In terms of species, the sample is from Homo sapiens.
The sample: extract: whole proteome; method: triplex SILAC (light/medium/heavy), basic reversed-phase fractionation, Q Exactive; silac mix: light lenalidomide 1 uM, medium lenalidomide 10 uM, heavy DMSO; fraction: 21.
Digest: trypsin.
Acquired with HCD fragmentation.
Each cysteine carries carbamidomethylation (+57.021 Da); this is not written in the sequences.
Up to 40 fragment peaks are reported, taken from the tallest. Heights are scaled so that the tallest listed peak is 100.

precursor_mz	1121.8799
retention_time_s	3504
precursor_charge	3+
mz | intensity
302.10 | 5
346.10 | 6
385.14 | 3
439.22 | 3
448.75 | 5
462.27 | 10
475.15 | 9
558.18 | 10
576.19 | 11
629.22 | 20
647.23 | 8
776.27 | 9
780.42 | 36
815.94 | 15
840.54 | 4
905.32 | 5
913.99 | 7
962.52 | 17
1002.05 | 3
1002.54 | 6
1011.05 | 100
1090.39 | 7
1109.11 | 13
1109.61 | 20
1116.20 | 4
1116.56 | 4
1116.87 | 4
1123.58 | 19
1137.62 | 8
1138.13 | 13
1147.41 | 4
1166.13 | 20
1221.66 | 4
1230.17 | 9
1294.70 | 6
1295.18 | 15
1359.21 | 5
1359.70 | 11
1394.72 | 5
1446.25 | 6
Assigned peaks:
302.10: int. DGE
346.10: b3+
448.75: y8++
462.27: int. PPPVA
475.15: b4+
558.18: b5-H2O+
576.19: b5+
629.22: b6-H2O+
647.23: b6+
776.27: b7+
780.42: y17++
815.94: y18++
905.32: b8+
913.99: y20++
962.52: y21++
1002.05: y22-H2O++
1002.54: y22-NH3++
1011.05: y22++
1090.39: b10+
1109.11: y24++
1109.61: y24++ isotope
1116.20: prec-NH3+++
1137.62: y25++
1138.13: y25++ isotope
1147.41: b11+
1166.13: y26++
1221.66: y27-NH3++
1230.17: y27++
1359.21: y29++
1359.70: y29++ isotope
1394.72: y30++
Peptide: [+42.0106]-MDGETAEEQGGPVPPPVAPGGPGLGGAPGGRREPK, 90%
Mods: acetylation on the N-terminus
Calculated mass: 3362.6314 Da
Matched intensity: 86%
Cleavages seen: 15 of 34
Protein: MAP kinase-activated protein kinase 3 (MAPKAPK3, Q16644)
Residues: 1-35
Protein's organism: Homo sapiens
Measured neutral mass: 3362.618 Da
Order not fixed by the main ion series: M1-G3, P12-V13, P16-V17, P19-A27, P28-K35